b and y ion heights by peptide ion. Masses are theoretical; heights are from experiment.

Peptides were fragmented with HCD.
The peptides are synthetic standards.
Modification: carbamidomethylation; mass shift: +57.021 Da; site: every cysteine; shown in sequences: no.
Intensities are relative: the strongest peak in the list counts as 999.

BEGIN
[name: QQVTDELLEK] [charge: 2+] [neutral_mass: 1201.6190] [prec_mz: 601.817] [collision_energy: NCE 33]
│ m/z (Th) │ INTENSITY │ assignment │
│ 147.113 │ 350 │ y1 │
│ 257.124 │ 190 │ b2 │
│ 276.155 │ 350 │ y2 │
│ 356.193 │ 30 │ b3 │
│ 389.239 │ 290 │ y3 │
│ 424.224 │ 20 │ y7++ │
│ 473.758 │ 20 │ y8++ │
│ 502.324 │ 210 │ y4 │
│ 631.366 │ 260 │ y5 │
│ 746.393 │ 420 │ y6 │
│ 814.394 │ 10 │ b7 │
│ 847.441 │ 999 │ y7 │
│ 946.509 │ 529 │ y8 │
│ 1056.521 │ 20 │ b9 │
│ 1074.568 │ 30 │ y9 │
END

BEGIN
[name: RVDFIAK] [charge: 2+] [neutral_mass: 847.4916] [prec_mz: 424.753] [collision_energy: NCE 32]
│ m/z (Th) │ INTENSITY │ assignment │
│ 147.113 │ 400 │ y1 │
│ 218.150 │ 340 │ y2 │
│ 256.177 │ 20 │ b2 │
│ 331.234 │ 20 │ y3 │
│ 371.204 │ 529 │ b3 │
│ 478.302 │ 40 │ y4 │
│ 518.272 │ 999 │ b4 │
│ 631.356 │ 559 │ b5 │
│ 702.393 │ 300 │ b6 │
END

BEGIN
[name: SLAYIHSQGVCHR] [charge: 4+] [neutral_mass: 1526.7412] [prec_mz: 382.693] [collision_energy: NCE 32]
│ m/z (Th) │ INTENSITY │ assignment │
│ 156.593 │ 30 │ y2++ │
│ 175.119 │ 470 │ y1 │
│ 201.123 │ 270 │ b2 │
│ 236.608 │ 110 │ y3++ │
│ 286.142 │ 20 │ y4++ │
│ 312.178 │ 260 │ y2 │
│ 314.653 │ 50 │ y5++ │
│ 327.487 │ 130 │ y8+++ │
│ 365.182 │ 60 │ y9+++ │
│ 378.682 │ 10 │ y6++ │
│ 419.537 │ 40 │ y10+++ │
│ 422.198 │ 130 │ y7++ │
│ 443.216 │ 30 │ y11+++ │
│ 472.209 │ 949 │ y3 │
│ 490.728 │ 959 │ y8++ │
│ 547.270 │ 220 │ y9++ │
│ 571.277 │ 100 │ y4 │
│ 628.298 │ 509 │ y5 │
│ 628.801 │ 120 │ y10++ │
│ 664.320 │ 30 │ y11++ │
│ 756.357 │ 310 │ y6 │
│ 843.389 │ 999 │ y7 │
│ 980.448 │ 150 │ y8 │
│ 1093.532 │ 10 │ y9 │
END

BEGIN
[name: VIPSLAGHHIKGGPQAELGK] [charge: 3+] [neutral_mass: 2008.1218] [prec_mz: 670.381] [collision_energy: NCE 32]
│ m/z (Th) │ INTENSITY │ assignment │
│ 147.113 │ 64 │ y1 │
│ 204.134 │ 64 │ y2 │
│ 213.160 │ 129 │ b2 │
│ 317.218 │ 86 │ y3 │
│ 446.261 │ 21 │ y4 │
│ 492.777 │ 32 │ y10++ │
│ 517.298 │ 21 │ y5 │
│ 549.319 │ 32 │ y11++ │
│ 617.849 │ 54 │ y12++ │
│ 686.378 │ 54 │ y13++ │
│ 714.889 │ 129 │ y14++ │
│ 742.409 │ 43 │ y7 │
│ 750.408 │ 279 │ y15++ │
│ 799.431 │ 32 │ y8 │
│ 806.950 │ 236 │ y16++ │
│ 846.963 │ 11 │ b17++ │
│ 850.466 │ 398 │ y17++ │
│ 856.452 │ 150 │ y9 │
│ 898.992 │ 999 │ y18++ │
│ 984.547 │ 129 │ y10 │
│ 1097.631 │ 54 │ y11 │
│ 1234.690 │ 43 │ y12 │
END

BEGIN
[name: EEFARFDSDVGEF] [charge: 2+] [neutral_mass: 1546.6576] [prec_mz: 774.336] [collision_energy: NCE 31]
│ m/z (Th) │ INTENSITY │ assignment │
│ 166.086 │ 50 │ y1 │
│ 259.092 │ 959 │ b2 │
│ 406.161 │ 390 │ b3 │
│ 477.198 │ 130 │ b4 │
│ 536.241 │ 30 │ y9++ │
│ 895.394 │ 10 │ b7 │
│ 1071.474 │ 999 │ y9 │
│ 1097.453 │ 70 │ b9 │
│ 1142.511 │ 539 │ y10 │
│ 1196.522 │ 20 │ b10 │
│ 1253.543 │ 20 │ b11 │
│ 1289.580 │ 250 │ y11 │
END

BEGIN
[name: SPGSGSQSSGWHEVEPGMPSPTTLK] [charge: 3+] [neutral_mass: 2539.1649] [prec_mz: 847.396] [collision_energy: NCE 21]
│ m/z (Th) │ INTENSITY │ assignment │
│ 514.776 │ 125 │ y10++ │
│ 642.766 │ 250 │ b13++ │
│ 692.300 │ 250 │ b14++ │
│ 743.430 │ 250 │ y7 │
│ 756.821 │ 999 │ b15++ │
│ 899.378 │ 250 │ b18++ │
│ 1028.544 │ 500 │ y10 │
│ 1157.587 │ 125 │ y11 │
END

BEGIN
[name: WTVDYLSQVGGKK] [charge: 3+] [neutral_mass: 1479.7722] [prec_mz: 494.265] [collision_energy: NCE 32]
│ m/z (Th) │ INTENSITY │ assignment │
│ 147.113 │ 90 │ y1 │
│ 244.663 │ 50 │ y5++ │
│ 275.208 │ 50 │ y2 │
│ 288.134 │ 110 │ b2 │
│ 308.692 │ 10 │ y6++ │
│ 332.229 │ 90 │ y3 │
│ 352.208 │ 130 │ y7++ │
│ 389.251 │ 679 │ y4 │
│ 408.751 │ 60 │ y8++ │
│ 488.319 │ 609 │ y5 │
│ 490.282 │ 130 │ y9++ │
│ 502.230 │ 90 │ b4 │
│ 547.796 │ 190 │ y10++ │
│ 597.330 │ 180 │ y11++ │
│ 616.378 │ 210 │ y6 │
│ 647.854 │ 150 │ y12++ │
│ 665.293 │ 110 │ b5 │
│ 703.410 │ 999 │ y7 │
│ 778.377 │ 20 │ b6 │
│ 816.494 │ 270 │ y8 │
│ 979.557 │ 140 │ y9 │
│ 1094.584 │ 280 │ y10 │
END

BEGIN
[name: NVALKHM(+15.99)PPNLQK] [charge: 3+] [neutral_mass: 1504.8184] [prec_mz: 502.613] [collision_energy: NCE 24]
│ m/z (Th) │ INTENSITY │ assignment │
│ 147.113 │ 20 │ y1 │
│ 214.119 │ 130 │ b2 │
│ 285.156 │ 30 │ b3 │
│ 348.706 │ 40 │ y6++ │
│ 405.718 │ 40 │ b7++ │
│ 422.223 │ 20 │ y7++ │
│ 490.753 │ 40 │ y8++ │
│ 554.800 │ 40 │ y9++ │
│ 599.351 │ 20 │ y5 │
│ 611.342 │ 110 │ y10++ │
│ 616.334 │ 10 │ b11++ │
│ 646.861 │ 999 │ y11++ │
│ 680.364 │ 20 │ b12++ │
│ 696.404 │ 150 │ y6 │
│ 810.429 │ 10 │ b7 │
│ 843.439 │ 10 │ y7 │
│ 980.498 │ 10 │ y8 │
END

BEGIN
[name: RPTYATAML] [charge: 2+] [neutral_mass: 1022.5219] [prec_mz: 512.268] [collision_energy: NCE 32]
│ m/z (Th) │ INTENSITY │ assignment │
│ 132.102 │ 260 │ y1 │
│ 254.161 │ 10 │ b2 │
│ 263.142 │ 180 │ y2 │
│ 345.682 │ 30 │ b6++ │
│ 355.209 │ 10 │ b3 │
│ 381.201 │ 20 │ b7++ │
│ 518.272 │ 40 │ b4 │
│ 589.309 │ 60 │ b5 │
│ 690.357 │ 240 │ b6 │
│ 761.394 │ 999 │ b7 │
│ 892.435 │ 360 │ b8 │
END

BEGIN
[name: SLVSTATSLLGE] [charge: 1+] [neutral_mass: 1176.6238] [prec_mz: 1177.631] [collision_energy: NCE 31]
│ m/z (Th) │ INTENSITY │ assignment │
│ 201.123 │ 999 │ b2 │
│ 300.192 │ 753 │ b3 │
│ 318.166 │ 594 │ y3 │
│ 387.224 │ 420 │ b4 │
│ 431.250 │ 217 │ y4 │
│ 488.271 │ 652 │ b5 │
│ 559.309 │ 391 │ b6 │
│ 619.330 │ 333 │ y6 │
│ 660.356 │ 825 │ b7 │
│ 747.388 │ 376 │ b8 │
│ 860.472 │ 695 │ b9 │
│ 977.515 │ 275 │ y10 │
END

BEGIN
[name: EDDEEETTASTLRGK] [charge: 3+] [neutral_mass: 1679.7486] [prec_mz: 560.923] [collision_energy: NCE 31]
│ m/z (Th) │ INTENSITY │ assignment │
│ 147.113 │ 144 │ y1 │
│ 204.134 │ 113 │ y2 │
│ 237.163 │ 31 │ y4++ │
│ 245.077 │ 690 │ b2 │
│ 287.687 │ 93 │ y5++ │
│ 331.203 │ 237 │ y6++ │
│ 360.104 │ 62 │ b3 │
│ 360.235 │ 124 │ y3 │
│ 366.722 │ 330 │ y7++ │
│ 417.246 │ 443 │ y8++ │
│ 467.769 │ 679 │ y9++ │
│ 473.319 │ 196 │ y4 │
│ 489.146 │ 51 │ b4 │
│ 532.291 │ 793 │ y10++ │
│ 574.367 │ 340 │ y5 │
│ 596.812 │ 999 │ y11++ │
│ 618.189 │ 31 │ b5 │
│ 718.847 │ 463 │ y13++ │
│ 732.436 │ 608 │ y7 │
│ 776.360 │ 227 │ y14++ │
│ 833.484 │ 309 │ y8 │
│ 934.532 │ 196 │ y9 │
│ 1063.574 │ 72 │ y10 │
END

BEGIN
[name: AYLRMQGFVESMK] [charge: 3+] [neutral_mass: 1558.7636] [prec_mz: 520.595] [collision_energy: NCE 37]
│ m/z (Th) │ INTENSITY │ assignment │
│ 147.113 │ 837 │ y1 │
│ 235.108 │ 324 │ b2 │
│ 278.153 │ 432 │ y2 │
│ 365.185 │ 756 │ y3 │
│ 494.228 │ 405 │ y4 │
│ 504.293 │ 135 │ b4 │
│ 593.296 │ 378 │ y5 │
│ 606.797 │ 189 │ y10++ │
│ 635.333 │ 81 │ b5 │
│ 663.339 │ 999 │ y11++ │
│ 740.365 │ 108 │ y6 │
│ 744.871 │ 216 │ y12++ │
│ 763.392 │ 81 │ b6 │
│ 797.386 │ 243 │ y7 │
│ 820.413 │ 297 │ b7 │
│ 967.482 │ 135 │ b8 │
│ 1056.485 │ 54 │ y9 │
│ 1212.586 │ 54 │ y10 │
END

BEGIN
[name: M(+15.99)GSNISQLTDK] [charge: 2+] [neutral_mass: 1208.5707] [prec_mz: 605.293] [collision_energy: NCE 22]
│ m/z (Th) │ INTENSITY │ assignment │
│ 205.064 │ 444 │ b2 │
│ 262.140 │ 222 │ y2 │
│ 292.096 │ 111 │ b3 │
│ 363.187 │ 333 │ y3 │
│ 406.139 │ 111 │ b4 │
│ 476.271 │ 222 │ y4 │
│ 519.223 │ 444 │ b5 │
│ 604.330 │ 111 │ y5 │
│ 691.362 │ 999 │ y6 │
│ 804.446 │ 222 │ y7 │
│ 918.489 │ 444 │ y8 │
│ 1005.521 │ 222 │ y9 │
│ 1062.543 │ 111 │ y10 │
END